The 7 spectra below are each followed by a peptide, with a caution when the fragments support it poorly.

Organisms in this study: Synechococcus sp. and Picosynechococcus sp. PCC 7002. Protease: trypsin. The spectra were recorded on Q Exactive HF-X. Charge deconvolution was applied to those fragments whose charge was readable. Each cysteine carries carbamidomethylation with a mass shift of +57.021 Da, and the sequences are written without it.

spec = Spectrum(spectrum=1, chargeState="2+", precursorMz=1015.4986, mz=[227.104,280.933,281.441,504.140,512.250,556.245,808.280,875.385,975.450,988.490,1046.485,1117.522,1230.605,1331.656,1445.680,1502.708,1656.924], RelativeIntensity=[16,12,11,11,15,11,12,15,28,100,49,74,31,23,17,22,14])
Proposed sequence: LTSPEGNTLAATQSFYSSR - 0.90
Annotated peaks: 512.25 y4, 975.45 y8, 1046.49 y9, 1117.52 y10, 1230.61 y11, 1331.66 y12, 1445.68 y13, 1502.71 y14, 227.10 int(PE)

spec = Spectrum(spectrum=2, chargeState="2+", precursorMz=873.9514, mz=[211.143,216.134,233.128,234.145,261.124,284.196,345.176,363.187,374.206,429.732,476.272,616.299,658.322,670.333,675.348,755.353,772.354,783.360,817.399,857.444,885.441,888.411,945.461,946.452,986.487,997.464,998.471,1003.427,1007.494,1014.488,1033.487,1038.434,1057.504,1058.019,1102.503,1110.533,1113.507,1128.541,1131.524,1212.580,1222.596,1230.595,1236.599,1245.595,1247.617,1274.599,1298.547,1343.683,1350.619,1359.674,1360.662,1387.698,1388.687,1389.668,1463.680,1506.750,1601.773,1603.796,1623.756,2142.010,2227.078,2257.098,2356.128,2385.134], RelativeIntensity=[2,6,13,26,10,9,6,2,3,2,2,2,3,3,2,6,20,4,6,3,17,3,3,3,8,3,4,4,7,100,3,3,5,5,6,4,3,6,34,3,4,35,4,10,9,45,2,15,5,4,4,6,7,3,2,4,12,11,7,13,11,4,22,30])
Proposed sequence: GLLLSETFIDSFYNK - 0.90
Annotated peaks: 658.32 y5, 1033.49 y8, 1350.62 y11, 1463.68 y12, 284.20 b3, 1245.60 y10-H2O

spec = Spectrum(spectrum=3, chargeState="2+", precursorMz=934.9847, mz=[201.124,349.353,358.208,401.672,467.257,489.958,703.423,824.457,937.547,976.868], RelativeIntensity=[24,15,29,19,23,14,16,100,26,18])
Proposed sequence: TVDGTEDLTIPAGLQPNK - 0.60
Annotated peaks: 358.21 y3, 824.46 y8, 937.55 y9, 201.12 b2

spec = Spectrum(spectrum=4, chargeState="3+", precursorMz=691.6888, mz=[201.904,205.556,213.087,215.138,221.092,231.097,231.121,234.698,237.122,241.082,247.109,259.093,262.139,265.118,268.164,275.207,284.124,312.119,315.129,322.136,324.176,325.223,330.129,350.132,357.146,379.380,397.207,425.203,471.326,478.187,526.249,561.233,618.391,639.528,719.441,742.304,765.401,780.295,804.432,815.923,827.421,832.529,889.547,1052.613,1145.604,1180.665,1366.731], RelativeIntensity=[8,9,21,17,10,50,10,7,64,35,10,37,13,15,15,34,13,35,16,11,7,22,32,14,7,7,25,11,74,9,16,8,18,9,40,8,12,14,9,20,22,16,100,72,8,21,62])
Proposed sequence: EEAITYGEQYGLTFPVKK - 0.99
Annotated peaks: 275.21 y2, 471.33 y4, 618.39 y5, 719.44 y6, 832.53 y7, 889.55 y8, 1052.61 y9, 1180.67 y10, 1366.73 y12, 765.40 y13²⁺, 815.92 y14²⁺, 259.09 b2, 330.13 b3, 241.08 b2-H2O, 312.12 b3-H2O, 425.20 b4-H2O, 526.25 b5-H2O, 231.10 a2, 215.14 int(IT), 221.09 int(YG), 237.12 int(TY-CO), 247.11 int(TY-H2O), 265.12 int(TY), 315.13 int(GEQ), 322.14 int(TYG), 325.22 int(PVK), 350.13 int(YGE)

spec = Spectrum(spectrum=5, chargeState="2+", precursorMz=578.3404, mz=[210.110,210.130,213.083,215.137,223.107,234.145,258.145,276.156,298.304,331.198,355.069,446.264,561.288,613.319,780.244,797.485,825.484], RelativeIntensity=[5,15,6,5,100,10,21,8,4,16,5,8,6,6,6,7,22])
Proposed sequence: VELRDIVPSK - 0.90
Annotated peaks: 234.15 y2, 331.20 y3, 613.32 b5, 825.48 b7, 797.49 a7

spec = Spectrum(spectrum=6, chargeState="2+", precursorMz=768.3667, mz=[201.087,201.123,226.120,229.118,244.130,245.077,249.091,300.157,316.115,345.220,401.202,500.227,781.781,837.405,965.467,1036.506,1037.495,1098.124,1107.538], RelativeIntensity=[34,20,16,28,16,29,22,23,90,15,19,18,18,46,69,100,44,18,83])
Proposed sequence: AEDLAAQYEQELR - 0.99
Annotated peaks: 837.41 y6, 965.47 y7, 1036.51 y8, 1107.54 y9, 201.09 b2, 316.12 b3, 500.23 b5, 201.12 int(DL-CO), 229.12 int(DL), 245.08 int(ED), 300.16 int(DLA)

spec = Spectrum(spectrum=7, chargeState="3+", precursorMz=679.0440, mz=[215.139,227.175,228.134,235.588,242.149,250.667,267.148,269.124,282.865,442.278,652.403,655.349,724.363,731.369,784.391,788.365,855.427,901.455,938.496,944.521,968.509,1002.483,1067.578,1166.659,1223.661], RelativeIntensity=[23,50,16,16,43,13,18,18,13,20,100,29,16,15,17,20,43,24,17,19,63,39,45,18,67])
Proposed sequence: LLEGTQGIGVVLAETHQAAK - 0.90
Annotated peaks: 655.35 y6, 784.39 y7, 855.43 y8, 968.51 y9, 1067.58 y10, 1223.66 y12, 227.18 b2, 228.13 int(GIG)